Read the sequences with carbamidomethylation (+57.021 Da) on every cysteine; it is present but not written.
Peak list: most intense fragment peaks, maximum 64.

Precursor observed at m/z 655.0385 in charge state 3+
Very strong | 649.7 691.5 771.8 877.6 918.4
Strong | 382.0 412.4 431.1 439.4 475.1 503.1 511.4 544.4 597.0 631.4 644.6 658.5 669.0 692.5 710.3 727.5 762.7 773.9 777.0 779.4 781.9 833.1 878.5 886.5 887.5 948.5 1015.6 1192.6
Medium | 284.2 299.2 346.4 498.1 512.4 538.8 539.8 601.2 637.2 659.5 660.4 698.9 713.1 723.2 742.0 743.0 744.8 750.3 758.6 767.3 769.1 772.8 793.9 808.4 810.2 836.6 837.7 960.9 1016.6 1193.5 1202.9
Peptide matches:
1. KGLIVFIDEADAFLQKR, probability 0.99
Mods: none
Monoisotopic mass: 1962.0938 Da
Precursor error: -0.1 ppm
Matched intensity: 53%
Backbone bonds with an ion: 12 of 16
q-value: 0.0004
Protein: ATPase family AAA domain-containing protein 3 (atad-3, Q20748)
Location: 401-417
Protein's organism: Caenorhabditis elegans
Measured neutral mass: 1962.094 Da
Residues whose order the peaks leave open: G2-L3, D8-E9, Q15-R17
Peak identities: 431.1 -> y3, 544.4 -> y4, 691.5 -> y5, 346.4 -> y5 2+, 762.7 -> y6, 382.0 -> y6 2+, 877.6 -> y7, 439.4 -> y7 2+, 948.5 -> y8, 475.1 -> y8 2+, 1192.6 -> y10, 597.0 -> y10 2+, 833.1 -> y14 2+, 918.4 -> y16 2+, 299.2 -> b3, 412.4 -> b4, 511.4 -> b5, 658.5 -> b6, 771.8 -> b7, 1015.6 -> b9, 637.2 -> b12 2+, 710.3 -> b13 2+, 767.3 -> b14 2+, 659.5 -> b6 iso1, 692.5 -> y5 iso1, 772.8 -> b7 iso1, 878.5 -> y7 iso1, 1016.6 -> b9 iso1, 1193.5 -> y10 iso1

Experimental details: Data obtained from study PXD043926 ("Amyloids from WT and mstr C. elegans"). Taxon: Caenorhabditis elegans. Experimental condition: strain: N2; genotype: wild type; material: whole worms; time: young adult; extract: amyloid enrichment (water-recovered, NaCl-precipitated insoluble fraction). For digestion, trypsin was used. Fragmentation was carried out by HCD, with Orbitrap Fusion Lumos as the instrument. MS2 resolution: low (0.5 m/z tolerance).